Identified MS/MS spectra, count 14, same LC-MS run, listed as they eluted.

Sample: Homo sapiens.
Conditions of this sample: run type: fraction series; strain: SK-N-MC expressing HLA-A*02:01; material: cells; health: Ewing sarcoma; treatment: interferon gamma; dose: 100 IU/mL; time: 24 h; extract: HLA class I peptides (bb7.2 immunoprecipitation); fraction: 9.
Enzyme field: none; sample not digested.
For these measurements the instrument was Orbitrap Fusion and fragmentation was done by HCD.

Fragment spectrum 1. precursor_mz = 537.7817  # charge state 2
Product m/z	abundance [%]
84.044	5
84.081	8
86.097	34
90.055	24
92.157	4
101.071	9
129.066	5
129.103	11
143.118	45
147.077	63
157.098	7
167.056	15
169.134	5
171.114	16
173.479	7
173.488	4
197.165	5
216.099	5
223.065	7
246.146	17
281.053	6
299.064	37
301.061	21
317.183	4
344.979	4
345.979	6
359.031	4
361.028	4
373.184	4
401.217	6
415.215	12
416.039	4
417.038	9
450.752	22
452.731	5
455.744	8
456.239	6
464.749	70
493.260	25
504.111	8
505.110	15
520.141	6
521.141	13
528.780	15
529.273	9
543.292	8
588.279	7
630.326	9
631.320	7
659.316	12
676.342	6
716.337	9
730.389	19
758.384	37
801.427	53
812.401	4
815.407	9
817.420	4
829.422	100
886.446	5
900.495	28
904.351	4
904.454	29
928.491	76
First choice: GLSERSQAVGA [very high]
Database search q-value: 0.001; Protein: Cation-independent mannose-6-phosphate receptor (IGF2R, P11717); Precursor neutral mass: 1073.549 Da; Residues whose order the peaks leave open: G1-L2, E4-R5
Peak labels: 829.422 [b(8)]; 928.491 [b(9)]; 464.749 [b(9)++]; 147.077 [y(2)]; 801.427 [a(8)]; 143.118 [a(2)]; 758.384 [b(7)]; 86.097 [imm L/I]; 904.454 [y(9)]; 900.495 [a(9)]; 493.260 [b(10)++]; 90.055 [y(1)]; 730.389 [a(7)]; 246.146 [y(3)]; 171.114 [b(2)]; 528.780 [precursor-H2O++]; 415.215 [b(8)++]; 129.103 [internal VG-CO]; 630.326 [b(6)]; 101.071 [imm Q]; 529.273 [precursor-NH3++]; 455.744 [b(9)-H2O++]; 543.292 [b(5)]; 157.098 [internal VG]; 456.239 [b(9)-NH3++]; 216.099 [internal SQ]; 452.731 [y(9)++]; 129.066 [y(2)-H2O]; 886.446 [y(9)-H2O]; 84.044 [imm E-H2O]; 373.184 [internal SER]; 317.183 [y(4)]; 812.401 [b(8)-NH3]; 817.420 [y(8)]

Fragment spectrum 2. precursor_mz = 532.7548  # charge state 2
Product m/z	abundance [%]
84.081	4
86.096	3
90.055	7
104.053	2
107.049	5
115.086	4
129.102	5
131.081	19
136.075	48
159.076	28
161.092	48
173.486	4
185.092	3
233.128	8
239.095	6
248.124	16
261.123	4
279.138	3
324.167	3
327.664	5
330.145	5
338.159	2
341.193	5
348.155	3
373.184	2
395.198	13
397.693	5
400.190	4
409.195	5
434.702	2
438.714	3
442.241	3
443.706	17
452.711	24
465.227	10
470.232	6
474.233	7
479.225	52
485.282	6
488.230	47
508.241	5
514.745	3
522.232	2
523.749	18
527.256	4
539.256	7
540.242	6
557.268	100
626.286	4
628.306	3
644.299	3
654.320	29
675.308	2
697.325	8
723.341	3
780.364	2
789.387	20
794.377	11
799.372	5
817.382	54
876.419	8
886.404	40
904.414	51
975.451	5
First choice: SPRTDPYSAA [very high]
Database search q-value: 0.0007; Protein: Zinc finger protein ZIC 2 (ZIC2, O95409); Precursor neutral mass: 1063.495 Da; Residues whose order the peaks leave open: S1-P2
Peak labels: 557.268 [b(5)]; 817.382 [b(7)]; 479.225 [b(9)-H2O++]; 904.414 [b(8)]; 161.092 [y(2)]; 136.075 [imm Y]; 488.230 [b(9)++]; 886.404 [b(8)-H2O]; 654.320 [b(6)]; 159.076 [internal SA]; 452.711 [b(8)++]; 789.387 [a(7)]; 131.081 [internal SA-CO]; 523.749 [precursor-H2O++]; 443.706 [b(8)-H2O++]; 248.124 [y(3)]; 233.128 [internal PY-CO]; 876.419 [a(8)]; 539.256 [b(5)-H2O]; 90.055 [y(1)]; 470.232 [internal PRTD]; 540.242 [b(5)-NH3]; 799.372 [b(7)-H2O]; 409.195 [b(7)++]; 341.193 [b(3)]; 327.664 [b(6)++]; 508.241 [y(5)]; 330.145 [internal PYS-H2O]; 975.451 [b(9)]; 400.190 [b(7)-H2O++]; 261.123 [internal PY]; 324.167 [b(3)-NH3]; 279.138 [b(5)++]; 185.092 [b(2)]; 348.155 [internal PYS]; 442.241 [b(4)]; 373.184 [internal RTD]

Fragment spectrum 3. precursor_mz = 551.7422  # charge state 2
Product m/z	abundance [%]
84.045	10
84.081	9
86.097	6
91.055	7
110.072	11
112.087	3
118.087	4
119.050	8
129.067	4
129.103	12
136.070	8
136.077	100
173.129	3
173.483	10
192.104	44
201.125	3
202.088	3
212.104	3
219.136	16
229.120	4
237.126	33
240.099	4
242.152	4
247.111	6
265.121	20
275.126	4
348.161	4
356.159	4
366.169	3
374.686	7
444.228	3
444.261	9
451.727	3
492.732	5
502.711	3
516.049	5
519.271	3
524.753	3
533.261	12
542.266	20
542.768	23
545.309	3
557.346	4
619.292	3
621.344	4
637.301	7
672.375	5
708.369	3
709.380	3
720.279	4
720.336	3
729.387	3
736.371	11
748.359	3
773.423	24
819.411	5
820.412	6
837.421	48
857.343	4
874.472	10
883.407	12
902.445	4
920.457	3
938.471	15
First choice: [Gln->pyro-Glu]-QQDPMHHQV [high]
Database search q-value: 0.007; Protein: SR-related and CTD-associated factor 4 (SCAF4, O95104); Precursor neutral mass: 1101.470 Da; Residues whose order the peaks leave open: Q1-Q2, P4-H6
Peak labels: 110.072 [imm H]; 84.045 [a(1)]; 374.686 [y(6)++]; 229.120 [y(2)-NH3]; 118.087 [y(1)]; 240.099 [b(2)]; 857.343 [b(7)]; 720.279 [b(6)]; 366.169 [y(6)-NH3++]; 212.104 [a(2)]; 748.359 [y(6)]
Likely also present: YTTDRVM[Oxidation]TV/2 at m/z 551.27, with 219.136 [y(2)]; 265.121 [b(2)]; 621.344 [y(5)]; 637.301 [b(5)]; 736.371 [b(6)]; 837.421 [y(7)]; 883.407 [b(7)]; 938.471 [y(8)]

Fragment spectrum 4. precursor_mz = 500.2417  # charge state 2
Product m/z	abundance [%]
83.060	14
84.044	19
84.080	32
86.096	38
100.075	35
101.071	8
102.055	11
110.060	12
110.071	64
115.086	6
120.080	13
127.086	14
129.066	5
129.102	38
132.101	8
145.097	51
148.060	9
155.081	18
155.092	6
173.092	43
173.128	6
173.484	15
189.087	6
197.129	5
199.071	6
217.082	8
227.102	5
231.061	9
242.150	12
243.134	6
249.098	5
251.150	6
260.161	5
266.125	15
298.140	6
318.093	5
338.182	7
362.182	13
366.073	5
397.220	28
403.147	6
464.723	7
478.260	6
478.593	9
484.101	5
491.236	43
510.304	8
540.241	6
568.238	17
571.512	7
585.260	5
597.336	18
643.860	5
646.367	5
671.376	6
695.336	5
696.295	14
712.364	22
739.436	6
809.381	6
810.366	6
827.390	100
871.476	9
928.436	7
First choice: ATDDSLHQL [very high]
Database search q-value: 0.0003; Protein: Squalene monooxygenase (SQLE, Q14534); Precursor neutral mass: 998.469 Da; Residues whose order the peaks leave open: none
Peak labels: 827.390 [y(7)]; 110.071 [imm H]; 145.097 [a(2)]; 173.092 [b(2)]; 491.236 [precursor-H2O++]; 86.096 [imm L/I]; 397.220 [y(3)]; 712.364 [y(6)]; 84.044 [imm Q-NH3]; 155.081 [b(2)-H2O]; 597.336 [y(5)]; 266.125 [internal HQ]; 242.150 [y(2)-H2O]; 231.061 [internal DD]; 132.101 [y(1)]; 101.071 [imm Q]; 217.082 [internal TD]; 510.304 [y(4)]; 464.723 [y(8)++]; 338.182 [internal SLH]; 928.436 [y(8)]; 243.134 [y(2)-NH3]; 809.381 [y(7)-H2O]; 810.366 [y(7)-NH3]; 199.071 [internal TD-H2O]; 189.087 [internal TD-CO]; 403.147 [b(4)]; 251.150 [internal LH]; 695.336 [y(6)-NH3]; 318.093 [internal DDS]; 260.161 [y(2)]

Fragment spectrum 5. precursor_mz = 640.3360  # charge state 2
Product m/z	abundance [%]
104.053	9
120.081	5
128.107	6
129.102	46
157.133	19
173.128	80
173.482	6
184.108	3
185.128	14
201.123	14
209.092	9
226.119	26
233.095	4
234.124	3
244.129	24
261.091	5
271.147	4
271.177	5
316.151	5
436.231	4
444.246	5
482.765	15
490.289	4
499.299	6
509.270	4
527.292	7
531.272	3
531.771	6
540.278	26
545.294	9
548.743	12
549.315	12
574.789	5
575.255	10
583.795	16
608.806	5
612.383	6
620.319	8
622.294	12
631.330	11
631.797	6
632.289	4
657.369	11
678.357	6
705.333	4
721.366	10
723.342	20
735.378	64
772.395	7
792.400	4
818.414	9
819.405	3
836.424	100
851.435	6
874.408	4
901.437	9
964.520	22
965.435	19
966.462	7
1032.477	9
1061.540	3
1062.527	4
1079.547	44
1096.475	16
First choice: SIDKTGENFRL [very high]
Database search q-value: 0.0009; Protein: Small ribosomal subunit protein eS4, X isoform (RPS4X, P62701); Precursor neutral mass: 1278.657 Da; Residues whose order the peaks leave open: S1-I2, N8-R10
Peak labels: 836.424 [y(7)]; 173.128 [a(2)]; 735.378 [y(6)]; 1079.547 [y(9)]; 540.278 [y(9)++]; 244.129 [internal DK]; 964.520 [y(8)]; 482.765 [y(8)++]; 201.123 [b(2)]; 549.315 [y(4)]; 631.330 [precursor-H2O++]; 545.294 [b(5)]; 818.414 [y(7)-H2O]; 678.357 [y(5)]; 271.177 [y(2)-NH3]; 316.151 [b(3)]; 444.246 [b(4)]; 120.081 [imm F]; 574.789 [b(10)++]; 1062.527 [y(9)-NH3]; 531.272 [y(9)-H2O++]; 819.405 [y(7)-NH3]; 1061.540 [y(9)-H2O]
Likely also present: ALMEDTGRQM[Oxidation]L/2 at m/z 640.80, with 185.128 [b(2)]; 620.319 [y(5)]; 721.366 [y(6)]; 874.408 [b(8)]; 965.435 [y(8)]; 1096.475 [y(9)]

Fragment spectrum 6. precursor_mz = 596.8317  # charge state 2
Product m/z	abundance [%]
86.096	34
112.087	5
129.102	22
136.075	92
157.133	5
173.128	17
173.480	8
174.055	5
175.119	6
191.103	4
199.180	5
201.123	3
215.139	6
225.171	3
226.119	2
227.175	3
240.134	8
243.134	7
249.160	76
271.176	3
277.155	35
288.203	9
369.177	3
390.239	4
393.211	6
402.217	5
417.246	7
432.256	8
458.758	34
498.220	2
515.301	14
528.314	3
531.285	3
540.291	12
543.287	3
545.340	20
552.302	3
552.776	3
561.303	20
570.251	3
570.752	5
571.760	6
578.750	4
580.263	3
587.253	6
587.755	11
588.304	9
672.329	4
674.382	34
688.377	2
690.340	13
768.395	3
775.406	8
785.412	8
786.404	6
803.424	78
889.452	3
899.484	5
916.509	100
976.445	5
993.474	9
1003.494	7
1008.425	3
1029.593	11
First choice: YLLEEKERL [very high]
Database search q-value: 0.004; Protein: Afadin- and alpha-actinin-binding protein (SSX2IP, Q9Y2D8); Precursor neutral mass: 1191.649 Da; Residues whose order the peaks leave open: none
Peak labels: 916.509 [y(7)]; 136.075 [imm Y]; 803.424 [y(6)]; 249.160 [a(2)]; 277.155 [b(2)]; 86.096 [imm L/I]; 458.758 [y(7)++]; 674.382 [y(5)]; 545.340 [y(4)]; 515.301 [y(8)++]; 1029.593 [y(8)]; 288.203 [y(2)]; 785.412 [y(6)-H2O]; 417.246 [y(3)]; 243.134 [internal LE]; 393.211 [y(6)-H2O++]; 786.404 [y(6)-NH3]; 215.139 [internal LE-CO]; 899.484 [y(7)-NH3]; 199.180 [internal LL-CO]; 112.087 [imm R-NH3]; 402.217 [y(6)++]; 390.239 [b(3)]; 543.287 [internal EKER]; 227.175 [internal LL]; 271.176 [y(2)-NH3]; 528.314 [y(4)-NH3]; 531.285 [b(8)++]

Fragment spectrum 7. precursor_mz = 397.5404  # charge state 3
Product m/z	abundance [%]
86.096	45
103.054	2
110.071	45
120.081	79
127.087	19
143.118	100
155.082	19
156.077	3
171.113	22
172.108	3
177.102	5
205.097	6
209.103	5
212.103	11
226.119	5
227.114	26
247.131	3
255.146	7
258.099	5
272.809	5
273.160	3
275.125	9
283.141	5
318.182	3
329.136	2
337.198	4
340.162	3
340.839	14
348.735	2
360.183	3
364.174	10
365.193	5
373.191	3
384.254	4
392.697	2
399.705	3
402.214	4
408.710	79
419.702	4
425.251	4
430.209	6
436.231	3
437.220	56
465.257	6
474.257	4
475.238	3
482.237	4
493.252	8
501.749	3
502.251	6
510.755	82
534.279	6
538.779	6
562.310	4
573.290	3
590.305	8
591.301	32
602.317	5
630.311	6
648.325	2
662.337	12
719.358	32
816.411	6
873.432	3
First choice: GLFGPGAGGLHHA [very high]
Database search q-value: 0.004; Protein: Zinc finger protein ZIC 2 (ZIC2, O95409); Precursor neutral mass: 1189.599 Da; Residues whose order the peaks leave open: G1-L2, G9-L10, H12-A13
Peak labels: 143.118 [a(2)]; 510.755 [y(11)++]; 120.081 [imm F]; 408.710 [y(9)++]; 437.220 [y(10)++]; 86.096 [imm L/I]; 110.071 [imm H]; 719.358 [y(8)]; 591.301 [y(6)]; 227.114 [y(2)]; 171.113 [b(2)]; 155.082 [internal GP]; 127.087 [internal GP-CO]; 340.839 [y(11)+++]; 662.337 [y(7)]; 212.103 [internal GPG]; 364.174 [y(3)]; 275.125 [internal HH]; 534.279 [y(5)]; 205.097 [internal FG]; 816.411 [y(9)]; 177.102 [internal FG-CO]; 283.141 [internal GPGA]; 209.103 [y(2)-H2O]; 365.193 [internal GGLH]; 226.119 [internal PGA]; 340.162 [internal PGAGG]; 318.182 [b(3)]; 873.432 [y(10)]; 360.183 [y(8)++]; 247.131 [internal HH-CO]

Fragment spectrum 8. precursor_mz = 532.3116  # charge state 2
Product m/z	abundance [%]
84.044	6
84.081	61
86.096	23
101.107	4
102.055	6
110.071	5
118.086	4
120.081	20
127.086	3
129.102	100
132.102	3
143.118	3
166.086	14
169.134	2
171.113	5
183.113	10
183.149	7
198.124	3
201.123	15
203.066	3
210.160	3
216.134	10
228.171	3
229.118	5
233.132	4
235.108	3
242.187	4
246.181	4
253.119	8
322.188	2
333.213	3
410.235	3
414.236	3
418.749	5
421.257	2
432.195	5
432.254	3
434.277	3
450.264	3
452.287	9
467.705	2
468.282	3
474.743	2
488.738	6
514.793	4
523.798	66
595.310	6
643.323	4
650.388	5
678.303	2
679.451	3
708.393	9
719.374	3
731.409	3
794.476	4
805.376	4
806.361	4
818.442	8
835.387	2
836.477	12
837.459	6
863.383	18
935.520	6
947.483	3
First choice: KVADFGLSKV [very high]
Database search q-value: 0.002; Precursor neutral mass: 1062.609 Da; Residues whose order the peaks leave open: A3-D4, F5-L7
Peak labels: 523.798 [precursor-NH3++]; 84.081 [imm K-NH3]; 86.096 [imm L/I]; 120.081 [imm F]; 818.442 [b(8)]; 935.520 [y(9)]; 650.388 [y(6)]; 118.086 [y(1)]; 246.181 [y(2)]; 101.107 [a(1)]; 228.171 [b(2)]; 414.236 [b(4)]; 333.213 [y(3)]; 731.409 [b(7)]; 210.160 [b(2)-H2O]

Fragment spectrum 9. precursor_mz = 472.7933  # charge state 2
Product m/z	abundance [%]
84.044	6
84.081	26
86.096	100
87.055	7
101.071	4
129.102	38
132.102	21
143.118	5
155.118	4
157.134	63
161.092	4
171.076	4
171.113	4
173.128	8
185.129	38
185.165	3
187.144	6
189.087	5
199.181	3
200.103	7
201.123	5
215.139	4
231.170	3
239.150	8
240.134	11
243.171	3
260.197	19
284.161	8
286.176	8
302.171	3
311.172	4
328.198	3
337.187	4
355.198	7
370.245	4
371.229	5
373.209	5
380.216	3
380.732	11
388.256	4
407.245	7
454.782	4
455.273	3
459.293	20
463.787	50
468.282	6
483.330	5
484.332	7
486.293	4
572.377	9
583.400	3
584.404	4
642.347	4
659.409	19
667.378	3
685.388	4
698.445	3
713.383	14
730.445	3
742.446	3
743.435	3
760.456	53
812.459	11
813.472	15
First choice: ALTSIAQKI [very high]
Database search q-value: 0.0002; Protein: Cytosolic Fe-S cluster assembly factor NUBP2 (NUBP2, Q9Y5Y2); Precursor neutral mass: 943.572 Da; Residues whose order the peaks leave open: A1-L2
Peak labels: 86.096 [imm L/I]; 157.134 [a(2)]; 760.456 [y(7)]; 463.787 [precursor-H2O++]; 185.129 [b(2)]; 84.081 [imm K-NH3]; 132.102 [y(1)]; 459.293 [y(4)]; 659.409 [y(6)]; 260.197 [y(2)]; 380.732 [y(7)++]; 572.377 [y(5)]; 286.176 [b(3)]; 284.161 [internal LTS-H2O]; 173.128 [internal SI-CO]; 355.198 [b(4)-H2O]; 200.103 [internal AQ]; 407.245 [b(8)++]; 187.144 [internal LT-CO]; 84.044 [imm Q-NH3]; 468.282 [b(5)-H2O]; 201.123 [internal SI]; 373.209 [b(4)]; 189.087 [internal TS]; 371.229 [y(3)-NH3]; 370.245 [y(3)-H2O]; 685.388 [b(7)]; 388.256 [y(3)]; 215.139 [internal LT]; 101.071 [imm Q]; 171.076 [internal TS-H2O]; 486.293 [b(5)]; 161.092 [internal TS-CO]; 328.198 [internal AQK]; 667.378 [b(7)-H2O]; 302.171 [internal LTS]; 743.435 [y(7)-NH3]; 243.171 [y(2)-NH3]; 742.446 [y(7)-H2O]

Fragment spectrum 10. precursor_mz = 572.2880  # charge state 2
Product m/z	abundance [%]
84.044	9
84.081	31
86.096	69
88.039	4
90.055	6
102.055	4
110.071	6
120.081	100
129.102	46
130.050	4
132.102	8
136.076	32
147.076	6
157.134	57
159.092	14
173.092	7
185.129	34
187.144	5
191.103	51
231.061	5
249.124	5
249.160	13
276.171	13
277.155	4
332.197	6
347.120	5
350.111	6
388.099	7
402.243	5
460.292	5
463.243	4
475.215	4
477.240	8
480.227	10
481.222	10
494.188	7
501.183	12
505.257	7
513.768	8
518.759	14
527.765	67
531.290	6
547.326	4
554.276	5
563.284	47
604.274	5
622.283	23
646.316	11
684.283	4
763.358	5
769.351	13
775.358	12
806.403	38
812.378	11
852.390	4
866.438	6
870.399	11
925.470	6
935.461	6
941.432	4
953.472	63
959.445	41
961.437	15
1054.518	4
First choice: ALFKSGSDFTA [very high]
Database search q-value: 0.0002; Protein: Muskelin (MKLN1, Q9UL63); Precursor neutral mass: 1142.561 Da; Residues whose order the peaks leave open: A1-L2, G6-D8
Peak labels: 120.081 [imm F]; 86.096 [imm L/I]; 527.765 [b(10)++]; 953.472 [b(9)]; 157.134 [a(2)]; 191.103 [y(2)]; 563.284 [precursor-H2O++]; 959.445 [y(9)]; 806.403 [b(8)]; 185.129 [b(2)]; 84.081 [imm K-NH3]; 518.759 [b(10)-H2O++]; 276.171 [internal FK]; 812.378 [y(8)]; 480.227 [y(9)++]; 477.240 [b(9)++]; 173.092 [y(2)-H2O]; 332.197 [b(3)]; 90.055 [y(1)]; 935.461 [b(9)-H2O]; 347.120 [internal SGSD]; 249.124 [internal FT]; 460.292 [b(4)]; 941.432 [y(9)-H2O]; 684.283 [y(7)]; 547.326 [b(5)]; 88.039 [imm D]; 1054.518 [b(10)]
Likely also present: ALWEDEGVRA/2 at m/z 573.28, with 402.243 [y(4)]; 531.290 [y(5)]; 646.316 [y(6)]; 775.358 [y(7)]; 961.437 [y(8)]

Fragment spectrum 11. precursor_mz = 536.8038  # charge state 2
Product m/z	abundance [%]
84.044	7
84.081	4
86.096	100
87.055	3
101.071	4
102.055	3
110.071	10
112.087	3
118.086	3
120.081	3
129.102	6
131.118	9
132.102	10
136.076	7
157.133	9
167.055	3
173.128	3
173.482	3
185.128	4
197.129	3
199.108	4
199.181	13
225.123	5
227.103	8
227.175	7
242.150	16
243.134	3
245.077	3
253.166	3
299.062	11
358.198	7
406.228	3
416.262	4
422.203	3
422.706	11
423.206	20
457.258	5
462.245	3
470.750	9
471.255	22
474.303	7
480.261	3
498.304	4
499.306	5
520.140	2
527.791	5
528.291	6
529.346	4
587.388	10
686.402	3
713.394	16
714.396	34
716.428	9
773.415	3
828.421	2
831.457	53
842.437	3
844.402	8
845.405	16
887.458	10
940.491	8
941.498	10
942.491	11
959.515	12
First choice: IQDEIRSVI [very high]
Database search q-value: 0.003; Protein: Mitotic spindle assembly checkpoint protein MAD2A (MAD2L1, Q13257); Precursor neutral mass: 1071.593 Da; Residues whose order the peaks leave open: R6-S7
Peak labels: 86.096 [imm L/I]; 831.457 [y(7)]; 471.255 [b(8)++]; 242.150 [b(2)]; 959.515 [y(8)]; 942.491 [y(8)-NH3]; 941.498 [b(8)]; 132.102 [y(1)]; 587.388 [y(5)]; 716.428 [y(6)]; 84.044 [imm E-H2O]; 474.303 [y(4)]; 528.291 [precursor-NH3++]; 225.123 [b(2)-NH3]; 101.071 [imm Q]; 480.261 [y(8)++]; 245.077 [internal DE]; 112.087 [imm R-NH3]; 842.437 [b(7)]; 243.134 [internal EI]; 102.055 [imm E]

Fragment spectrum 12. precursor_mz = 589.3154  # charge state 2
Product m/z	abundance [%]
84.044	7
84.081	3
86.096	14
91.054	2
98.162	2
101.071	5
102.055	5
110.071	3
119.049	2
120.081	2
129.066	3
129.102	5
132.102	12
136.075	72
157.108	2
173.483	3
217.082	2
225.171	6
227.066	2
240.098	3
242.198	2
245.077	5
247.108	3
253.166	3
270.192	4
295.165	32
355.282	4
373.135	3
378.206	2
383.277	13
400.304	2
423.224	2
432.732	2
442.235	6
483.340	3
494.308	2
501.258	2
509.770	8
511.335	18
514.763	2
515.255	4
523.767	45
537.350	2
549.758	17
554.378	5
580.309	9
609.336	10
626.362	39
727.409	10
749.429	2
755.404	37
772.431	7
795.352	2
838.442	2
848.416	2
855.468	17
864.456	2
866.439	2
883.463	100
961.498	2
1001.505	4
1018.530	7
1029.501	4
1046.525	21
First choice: RILQDEQYL [very high]
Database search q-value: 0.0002; Protein: DDB1- and CUL4-associated factor 4 (DCAF4, Q8WV16); Precursor neutral mass: 1176.616 Da; Residues whose order the peaks leave open: R1-I2
Peak labels: 883.463 [b(7)]; 136.075 [imm Y]; 523.767 [b(8)++]; 626.362 [b(5)]; 755.404 [b(6)]; 295.165 [y(2)]; 1046.525 [b(8)]; 511.335 [b(4)]; 855.468 [a(7)]; 86.096 [imm L/I]; 383.277 [b(3)]; 132.102 [y(1)]; 609.336 [b(5)-NH3]; 727.409 [a(6)]; 580.309 [precursor-H2O++]; 84.044 [imm E-H2O]; 1018.530 [a(8)]; 442.235 [b(7)++]; 101.071 [imm Q]; 245.077 [internal DE]; 102.055 [imm E]; 270.192 [b(2)]; 355.282 [a(3)]; 515.255 [b(8)-NH3++]; 1029.501 [b(8)-NH3]; 483.340 [a(4)]; 253.166 [b(2)-NH3]; 373.135 [internal QDE]; 378.206 [b(6)++]; 242.198 [a(2)]; 866.439 [b(7)-NH3]; 423.224 [y(3)]; 795.352 [y(6)]; 514.763 [b(8)-H2O++]; 494.308 [b(4)-NH3]; 227.066 [internal DE-H2O]; 217.082 [internal DE-CO]

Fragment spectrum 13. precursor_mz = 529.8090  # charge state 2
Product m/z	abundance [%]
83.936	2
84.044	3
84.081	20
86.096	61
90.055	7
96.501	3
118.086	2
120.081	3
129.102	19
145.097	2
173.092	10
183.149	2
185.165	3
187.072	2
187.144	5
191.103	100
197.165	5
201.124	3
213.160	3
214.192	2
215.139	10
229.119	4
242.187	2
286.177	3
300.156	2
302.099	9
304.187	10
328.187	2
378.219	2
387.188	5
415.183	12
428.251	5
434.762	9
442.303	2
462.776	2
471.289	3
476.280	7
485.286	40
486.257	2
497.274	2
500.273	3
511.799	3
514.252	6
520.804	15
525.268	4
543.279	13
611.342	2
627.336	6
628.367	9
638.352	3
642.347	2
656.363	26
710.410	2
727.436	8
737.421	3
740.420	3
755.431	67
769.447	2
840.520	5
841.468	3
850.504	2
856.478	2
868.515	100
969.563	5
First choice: KLGEDIVITA [very high]
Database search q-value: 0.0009; Protein: Acyl-coenzyme A thioesterase 13 (ACOT13, Q9NPJ3); Precursor neutral mass: 1057.603 Da; Residues whose order the peaks leave open: K1-L2, G3-E4
Peak labels: 191.103 [y(2)]; 868.515 [b(8)]; 755.431 [b(7)]; 86.096 [imm L/I]; 485.286 [b(9)++]; 656.363 [b(6)]; 84.081 [imm K-NH3]; 520.804 [precursor-H2O++]; 543.279 [b(5)]; 415.183 [internal LGED]; 215.139 [internal IT]; 304.187 [y(3)]; 173.092 [y(2)-H2O]; 434.762 [b(8)++]; 628.367 [a(6)]; 302.099 [internal GED]; 727.436 [a(7)]; 90.055 [y(1)]; 476.280 [b(9)-H2O++]; 840.520 [a(8)]; 969.563 [b(9)]; 428.251 [b(4)]; 187.144 [internal IT-CO]; 525.268 [b(5)-H2O]; 229.119 [internal DI]; 201.124 [internal DI-CO]; 638.352 [b(6)-H2O]; 286.177 [y(3)-H2O]; 737.421 [b(7)-H2O]; 84.044 [imm E-H2O]; 185.165 [internal IV-CO]; 213.160 [internal IV]; 328.187 [internal DIV]; 378.219 [b(7)++]; 214.192 [a(2)]; 242.187 [b(2)]; 187.072 [internal GE]; 300.156 [internal LGE]; 850.504 [b(8)-H2O]

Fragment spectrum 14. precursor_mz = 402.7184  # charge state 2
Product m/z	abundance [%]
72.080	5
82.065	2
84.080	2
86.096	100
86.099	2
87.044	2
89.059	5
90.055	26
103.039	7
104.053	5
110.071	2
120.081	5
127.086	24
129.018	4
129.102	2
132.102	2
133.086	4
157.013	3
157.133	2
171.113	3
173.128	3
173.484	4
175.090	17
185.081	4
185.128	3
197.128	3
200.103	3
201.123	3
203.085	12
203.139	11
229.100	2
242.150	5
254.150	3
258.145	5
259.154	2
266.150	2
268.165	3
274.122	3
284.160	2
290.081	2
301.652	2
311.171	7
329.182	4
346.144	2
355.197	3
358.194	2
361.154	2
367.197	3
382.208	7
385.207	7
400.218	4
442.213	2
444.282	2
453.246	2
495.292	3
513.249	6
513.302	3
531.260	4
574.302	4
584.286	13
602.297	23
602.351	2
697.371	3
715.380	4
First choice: AMASLGALA [very high]
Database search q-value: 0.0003; Protein: Translocon-associated protein subunit delta (SSR4, P51571); Precursor neutral mass: 803.422 Da; Residues whose order the peaks leave open: A1-M2, L5-G6
Peak labels: 86.096 [imm L/I]; 90.055 [y(1)]; 602.297 [b(7)]; 175.090 [a(2)]; 584.286 [b(7)-H2O]; 203.085 [b(2)]; 203.139 [y(2)]; 513.249 [b(6)-H2O]; 242.150 [internal LGA]; 258.145 [internal SLG]; 104.053 [imm M]; 715.380 [b(8)]; 574.302 [a(7)]; 531.260 [b(6)]; 329.182 [internal ASLG]; 171.113 [internal LG]; 697.371 [b(8)-H2O]; 173.128 [internal SL-CO]; 274.122 [b(3)]; 201.123 [internal SL]; 513.302 [y(6)-H2O]; 185.128 [y(2)-H2O]; 602.351 [y(7)]; 361.154 [b(4)]; 444.282 [y(5)]